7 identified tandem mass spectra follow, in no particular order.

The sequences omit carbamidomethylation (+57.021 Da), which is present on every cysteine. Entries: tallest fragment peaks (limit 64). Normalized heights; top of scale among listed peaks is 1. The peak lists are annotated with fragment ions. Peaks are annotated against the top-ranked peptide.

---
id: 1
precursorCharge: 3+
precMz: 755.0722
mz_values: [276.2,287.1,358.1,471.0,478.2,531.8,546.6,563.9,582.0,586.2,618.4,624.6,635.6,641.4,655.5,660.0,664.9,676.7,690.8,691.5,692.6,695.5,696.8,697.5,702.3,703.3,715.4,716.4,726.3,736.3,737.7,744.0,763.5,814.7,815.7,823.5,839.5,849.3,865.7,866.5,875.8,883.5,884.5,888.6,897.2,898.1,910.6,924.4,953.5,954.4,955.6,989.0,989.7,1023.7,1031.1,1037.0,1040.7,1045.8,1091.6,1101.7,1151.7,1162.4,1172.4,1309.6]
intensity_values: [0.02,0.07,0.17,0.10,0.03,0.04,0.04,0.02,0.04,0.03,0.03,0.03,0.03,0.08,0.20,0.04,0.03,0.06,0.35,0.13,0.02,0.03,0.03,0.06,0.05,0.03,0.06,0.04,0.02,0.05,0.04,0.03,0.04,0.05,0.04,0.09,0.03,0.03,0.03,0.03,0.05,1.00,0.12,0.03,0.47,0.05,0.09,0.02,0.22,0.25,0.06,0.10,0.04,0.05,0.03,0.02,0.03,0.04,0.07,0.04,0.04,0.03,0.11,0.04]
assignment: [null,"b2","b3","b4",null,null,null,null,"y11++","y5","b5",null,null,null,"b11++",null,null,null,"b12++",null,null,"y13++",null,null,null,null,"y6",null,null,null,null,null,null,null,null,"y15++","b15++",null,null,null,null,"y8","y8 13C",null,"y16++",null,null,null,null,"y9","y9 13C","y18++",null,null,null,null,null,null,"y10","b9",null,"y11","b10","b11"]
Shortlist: {"(ac)-MLAIFQKQVAHAPAELNSPR": "99%"}
Formula: C101H163N29O28S; Bonds covered: 11 of 19; Stretches of unproven order: M1-L2, Q6-K7, Q8-V9, P13-A14, L16-R20

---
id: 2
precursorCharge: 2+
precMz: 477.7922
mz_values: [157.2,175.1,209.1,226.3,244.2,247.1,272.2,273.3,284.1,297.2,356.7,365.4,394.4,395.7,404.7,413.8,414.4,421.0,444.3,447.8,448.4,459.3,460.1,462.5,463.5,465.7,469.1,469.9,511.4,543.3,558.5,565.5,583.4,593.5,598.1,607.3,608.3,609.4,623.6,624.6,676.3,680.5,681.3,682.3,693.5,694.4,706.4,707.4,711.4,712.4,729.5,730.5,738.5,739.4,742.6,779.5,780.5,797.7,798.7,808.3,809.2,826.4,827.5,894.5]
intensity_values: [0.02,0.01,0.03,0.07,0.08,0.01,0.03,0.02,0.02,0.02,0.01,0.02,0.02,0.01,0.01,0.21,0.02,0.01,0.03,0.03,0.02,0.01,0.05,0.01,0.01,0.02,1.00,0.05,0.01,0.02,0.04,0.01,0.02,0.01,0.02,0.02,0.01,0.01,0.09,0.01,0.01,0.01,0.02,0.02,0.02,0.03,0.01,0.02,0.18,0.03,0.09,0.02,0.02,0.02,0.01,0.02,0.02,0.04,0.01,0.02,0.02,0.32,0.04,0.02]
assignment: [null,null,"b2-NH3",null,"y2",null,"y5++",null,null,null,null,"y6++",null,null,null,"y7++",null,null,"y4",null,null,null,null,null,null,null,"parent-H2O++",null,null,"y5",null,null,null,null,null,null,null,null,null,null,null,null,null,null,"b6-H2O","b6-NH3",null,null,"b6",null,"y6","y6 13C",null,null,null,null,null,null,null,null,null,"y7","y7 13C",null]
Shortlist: {"KPWVSLPK": "99%"}
Formula: C47H75N11O10; Bonds covered: 5 of 7; Stretches of unproven order: S5-L6, P7-K8

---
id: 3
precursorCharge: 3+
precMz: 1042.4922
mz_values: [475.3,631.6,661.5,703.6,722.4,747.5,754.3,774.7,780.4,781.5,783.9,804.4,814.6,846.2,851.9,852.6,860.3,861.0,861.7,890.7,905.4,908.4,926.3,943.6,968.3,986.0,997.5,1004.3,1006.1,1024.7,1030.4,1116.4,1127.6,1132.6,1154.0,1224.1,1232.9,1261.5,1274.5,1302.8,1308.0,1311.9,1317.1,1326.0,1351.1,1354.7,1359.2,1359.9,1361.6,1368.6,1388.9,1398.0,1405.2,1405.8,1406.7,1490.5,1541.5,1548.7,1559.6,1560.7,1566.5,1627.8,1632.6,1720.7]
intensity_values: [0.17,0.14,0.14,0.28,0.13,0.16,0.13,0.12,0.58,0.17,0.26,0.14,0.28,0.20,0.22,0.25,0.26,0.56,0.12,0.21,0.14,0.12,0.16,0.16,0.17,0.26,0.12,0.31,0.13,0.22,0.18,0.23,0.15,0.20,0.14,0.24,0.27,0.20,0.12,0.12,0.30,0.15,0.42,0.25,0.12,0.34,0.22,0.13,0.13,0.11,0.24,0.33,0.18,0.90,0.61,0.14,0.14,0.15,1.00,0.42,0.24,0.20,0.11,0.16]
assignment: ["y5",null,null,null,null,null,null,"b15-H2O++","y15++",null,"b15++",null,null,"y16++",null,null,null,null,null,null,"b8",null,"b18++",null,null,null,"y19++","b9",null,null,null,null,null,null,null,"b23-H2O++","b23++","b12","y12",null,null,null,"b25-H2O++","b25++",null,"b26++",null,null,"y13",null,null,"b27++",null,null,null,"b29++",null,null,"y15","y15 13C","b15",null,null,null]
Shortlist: {"VHETPLEVVGAESSMPTSFTDSYSVGSPSK": "90%"}
Formula: C135H209N33O50S; Bonds covered: 13 of 29; Stretches of unproven order: V1-V8, G10-A11, P16-T17, F19-Y23, S24-V25, P28-S29

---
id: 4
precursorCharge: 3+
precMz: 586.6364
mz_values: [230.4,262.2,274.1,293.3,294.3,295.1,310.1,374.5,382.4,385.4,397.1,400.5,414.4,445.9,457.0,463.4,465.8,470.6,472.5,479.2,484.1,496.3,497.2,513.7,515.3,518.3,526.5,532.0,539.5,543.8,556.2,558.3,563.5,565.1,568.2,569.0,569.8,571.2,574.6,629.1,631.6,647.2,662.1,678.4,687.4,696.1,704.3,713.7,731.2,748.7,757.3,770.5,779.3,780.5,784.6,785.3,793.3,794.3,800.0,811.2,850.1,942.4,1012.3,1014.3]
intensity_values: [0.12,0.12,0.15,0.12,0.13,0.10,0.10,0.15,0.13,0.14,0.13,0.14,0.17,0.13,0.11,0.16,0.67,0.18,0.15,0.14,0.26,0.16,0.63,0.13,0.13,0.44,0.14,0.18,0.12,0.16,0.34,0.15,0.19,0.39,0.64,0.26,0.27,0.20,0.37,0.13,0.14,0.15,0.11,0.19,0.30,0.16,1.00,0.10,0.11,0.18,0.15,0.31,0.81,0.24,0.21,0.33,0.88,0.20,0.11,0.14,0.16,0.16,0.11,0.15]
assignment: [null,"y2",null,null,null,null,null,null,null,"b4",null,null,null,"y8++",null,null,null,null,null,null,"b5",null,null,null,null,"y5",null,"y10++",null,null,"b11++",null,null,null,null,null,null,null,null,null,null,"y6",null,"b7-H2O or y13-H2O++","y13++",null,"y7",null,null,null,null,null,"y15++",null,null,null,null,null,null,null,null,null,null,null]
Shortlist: {"TVALVVLDGWGEANADK": "99%"}
Formula: C78H124N20O26; Bonds covered: 9 of 16; Stretches of unproven order: T1-V2, A3-L4, V6-L7, D8-G9, A13-A15, D16-K17

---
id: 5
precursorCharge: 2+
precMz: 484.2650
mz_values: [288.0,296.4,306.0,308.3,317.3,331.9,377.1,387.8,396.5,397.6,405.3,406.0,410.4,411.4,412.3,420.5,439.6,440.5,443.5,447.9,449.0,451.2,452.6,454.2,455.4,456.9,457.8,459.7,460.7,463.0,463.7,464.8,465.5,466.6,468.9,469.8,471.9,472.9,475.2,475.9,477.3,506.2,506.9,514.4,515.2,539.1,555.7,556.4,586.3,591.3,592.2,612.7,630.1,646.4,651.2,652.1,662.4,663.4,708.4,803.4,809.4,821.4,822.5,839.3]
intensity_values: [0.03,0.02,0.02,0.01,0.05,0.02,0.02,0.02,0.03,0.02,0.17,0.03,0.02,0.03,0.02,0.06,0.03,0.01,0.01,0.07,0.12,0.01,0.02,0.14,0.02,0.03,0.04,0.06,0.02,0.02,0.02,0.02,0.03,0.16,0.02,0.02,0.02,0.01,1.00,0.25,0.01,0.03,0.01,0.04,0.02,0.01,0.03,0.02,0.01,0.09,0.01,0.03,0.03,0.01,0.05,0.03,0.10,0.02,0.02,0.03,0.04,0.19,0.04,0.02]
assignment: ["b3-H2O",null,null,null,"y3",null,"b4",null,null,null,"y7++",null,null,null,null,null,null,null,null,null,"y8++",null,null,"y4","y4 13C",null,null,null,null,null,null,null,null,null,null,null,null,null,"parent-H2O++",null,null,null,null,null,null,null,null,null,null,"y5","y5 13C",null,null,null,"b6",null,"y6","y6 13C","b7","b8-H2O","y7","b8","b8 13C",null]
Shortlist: {"ASFAHHGIK": "99%"}
Formula: C44H66N14O11; Bonds covered: 8 of 8; From protein: Dihydrolipoyl dehydrogenase (OsJ_17207, B9FML1); Stretches of unproven order: none

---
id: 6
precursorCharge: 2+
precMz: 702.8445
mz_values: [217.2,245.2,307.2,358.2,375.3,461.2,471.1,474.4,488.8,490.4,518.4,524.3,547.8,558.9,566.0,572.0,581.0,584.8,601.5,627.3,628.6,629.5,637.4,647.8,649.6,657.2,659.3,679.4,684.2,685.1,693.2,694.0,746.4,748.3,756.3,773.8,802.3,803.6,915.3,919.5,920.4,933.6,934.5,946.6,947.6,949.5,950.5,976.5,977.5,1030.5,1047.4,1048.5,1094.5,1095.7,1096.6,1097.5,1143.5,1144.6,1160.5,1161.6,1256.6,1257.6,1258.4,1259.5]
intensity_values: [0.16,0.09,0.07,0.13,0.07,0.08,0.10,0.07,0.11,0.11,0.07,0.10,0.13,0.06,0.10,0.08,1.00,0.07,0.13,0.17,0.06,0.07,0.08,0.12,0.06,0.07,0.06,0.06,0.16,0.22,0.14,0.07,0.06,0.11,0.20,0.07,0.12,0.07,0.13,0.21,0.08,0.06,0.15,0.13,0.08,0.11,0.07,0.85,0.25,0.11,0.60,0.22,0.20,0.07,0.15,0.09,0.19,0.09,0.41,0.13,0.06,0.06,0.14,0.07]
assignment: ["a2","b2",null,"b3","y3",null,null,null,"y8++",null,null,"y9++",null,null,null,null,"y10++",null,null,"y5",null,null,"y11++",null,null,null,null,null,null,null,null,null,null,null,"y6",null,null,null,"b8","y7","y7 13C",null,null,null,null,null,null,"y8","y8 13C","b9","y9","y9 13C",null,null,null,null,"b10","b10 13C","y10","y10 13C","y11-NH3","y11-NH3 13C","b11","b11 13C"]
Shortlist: {"MILAGYEHDIDK": "99%"}
Formula: C62H97N15O20S; Bonds covered: 11 of 11; From protein: Acetyl-CoA carboxylase 2 (ACC2, B9FK36); Stretches of unproven order: none

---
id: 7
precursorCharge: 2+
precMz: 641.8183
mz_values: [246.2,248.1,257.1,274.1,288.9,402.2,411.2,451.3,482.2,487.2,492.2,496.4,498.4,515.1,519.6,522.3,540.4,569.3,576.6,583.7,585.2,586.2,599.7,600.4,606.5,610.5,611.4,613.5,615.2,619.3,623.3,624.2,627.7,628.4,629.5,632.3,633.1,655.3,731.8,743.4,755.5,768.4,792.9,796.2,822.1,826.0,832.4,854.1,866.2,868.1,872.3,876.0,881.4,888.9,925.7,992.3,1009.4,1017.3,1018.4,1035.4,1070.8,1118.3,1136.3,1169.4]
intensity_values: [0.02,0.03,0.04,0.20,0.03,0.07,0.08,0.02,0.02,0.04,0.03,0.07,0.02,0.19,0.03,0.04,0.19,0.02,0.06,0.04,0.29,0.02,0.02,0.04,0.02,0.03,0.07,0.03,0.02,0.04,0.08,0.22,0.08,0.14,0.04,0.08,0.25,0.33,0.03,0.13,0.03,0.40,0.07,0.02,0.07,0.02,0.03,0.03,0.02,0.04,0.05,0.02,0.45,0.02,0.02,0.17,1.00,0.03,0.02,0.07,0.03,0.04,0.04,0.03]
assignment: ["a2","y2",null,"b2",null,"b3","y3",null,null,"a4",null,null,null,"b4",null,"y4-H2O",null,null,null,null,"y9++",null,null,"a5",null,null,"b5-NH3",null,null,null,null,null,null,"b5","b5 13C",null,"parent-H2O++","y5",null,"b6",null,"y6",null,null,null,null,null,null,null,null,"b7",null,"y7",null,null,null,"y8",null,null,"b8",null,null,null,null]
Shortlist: {"LCQLLDEYTK": "99%"}
Formula: C56H91N13O19S; Bonds covered: 8 of 9; Stretches of unproven order: T9-K10

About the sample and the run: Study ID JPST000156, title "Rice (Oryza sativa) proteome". Taxon: Oryza sativa. The peptides come from proteins digested with trypsin. These spectra were measured on LTQ Orbitrap. Fragment m/z values are accurate only to about 0.5.